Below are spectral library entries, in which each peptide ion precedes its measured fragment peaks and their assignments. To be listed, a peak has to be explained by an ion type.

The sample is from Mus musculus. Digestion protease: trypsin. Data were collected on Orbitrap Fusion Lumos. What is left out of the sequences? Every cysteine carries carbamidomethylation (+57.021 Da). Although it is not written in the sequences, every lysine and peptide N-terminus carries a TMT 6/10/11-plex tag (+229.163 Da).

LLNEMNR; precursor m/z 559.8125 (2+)
102.055:40 Imm-E
104.053:54 Imm-M
112.087:45 Imm-R-NH3
158.092:81 y1-NH3
175.119:356 y1
228.134:40 int. LN
230.170:999 whole tag
244.092:69 int. NE
246.090:33 int. MN
272.135:132 y2-NH3
289.161:41 y2
315.259:129 a1
343.254:264 b1
357.177:62 int. LNE
403.176:51 y3-NH3
420.202:209 y3
456.338:204 b2
542.386:36 a3
549.245:38 y4
550.808:34 precursor-H2O++
551.299:112 precursor-NH3++
570.381:337 b3
646.262:58 y5-NH3
663.287:84 y5
671.429:188 a4
682.396:22 b4-NH3
699.423:450 b4
759.347:27 y6-NH3
776.371:230 y6
802.470:59 a5
830.462:140 b5
Certainty: almost certain

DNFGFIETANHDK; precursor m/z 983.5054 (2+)
110.071:50 Imm-H
120.080:67 Imm-F
230.170:999 whole tag
345.197:416 b1
376.275:845 y1
431.244:146 a2
459.240:288 b2
491.302:233 y2
578.313:277 a3
606.306:122 b3
628.360:221 y3
663.329:394 b4
725.377:71 y4-NH3
742.404:128 y4
782.403:299 a5
810.398:480 b5
813.438:99 y5
895.487:64 a6
914.488:159 y6
923.481:174 b6
1043.526:70 y7
1052.525:193 b7
1153.569:55 b8
1156.615:98 y8
1360.699:108 y10
Certainty: almost certain